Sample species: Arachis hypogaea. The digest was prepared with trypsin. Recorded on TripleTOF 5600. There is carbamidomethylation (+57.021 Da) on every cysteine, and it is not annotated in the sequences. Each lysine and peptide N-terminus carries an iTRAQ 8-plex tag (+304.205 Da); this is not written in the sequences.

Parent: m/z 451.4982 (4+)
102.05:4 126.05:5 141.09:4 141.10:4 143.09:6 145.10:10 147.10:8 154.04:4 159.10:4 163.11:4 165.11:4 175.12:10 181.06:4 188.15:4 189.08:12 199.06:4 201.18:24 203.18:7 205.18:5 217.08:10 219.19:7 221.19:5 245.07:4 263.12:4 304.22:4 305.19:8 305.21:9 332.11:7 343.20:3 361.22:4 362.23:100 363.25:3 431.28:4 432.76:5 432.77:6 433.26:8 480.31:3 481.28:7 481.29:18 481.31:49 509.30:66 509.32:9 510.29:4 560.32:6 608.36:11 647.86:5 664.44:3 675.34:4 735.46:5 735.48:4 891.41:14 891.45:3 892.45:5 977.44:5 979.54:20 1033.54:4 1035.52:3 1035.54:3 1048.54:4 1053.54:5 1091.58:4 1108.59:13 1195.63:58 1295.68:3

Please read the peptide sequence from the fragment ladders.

The precursor m/z of 451.4982 at charge 4+ translates to a neutral mass of 1801.964 Da.

Series: y; read from: C-terminus; start: water plus a proton (19.018):
y1 175.12: +156.10 = R
y3 664.44: +489.32 = maybe G + K(+304.21); order not shown
y4 735.48: +71.04 = A
y6 979.54: +244.06 = maybe D + E; order not shown
y7 1108.59: +129.05 = E
y8 1195.63: +87.04 = S
MH+ minus the last y ion: 607.34 = maybe M(+15.99) + R, after taking off the terminal +304.21; order not shown

b ions read from the N-terminal end; the starting point is a proton (1.007):
b1 362.23: +361.22 = G with the terminal +304.21
b2 509.30: +147.07 = F
b3 608.36: +99.06 = V

From these steps alone: GFVSE[244.06 Da]A[489.32 Da]R.

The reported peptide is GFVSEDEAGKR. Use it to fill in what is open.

244.06: DE, 244.070 by calculation
489.32: GK(itraq8), 489.322 by calculation
The peptide's calculated mass is 1801.978 Da.

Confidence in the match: confident
Ion assignments: y1 (175.12), int. ED (245.07), int. SED (332.11), b1 (362.23), y5++ (432.77), y6-H2O++ (481.28), a2 (481.31), b2 (509.30), b3 (608.36), y9++ (647.86), y3 (664.44), y4 (735.48), y6 (979.54), y7-NH3 (1091.58), y7 (1108.59), y8 (1195.63)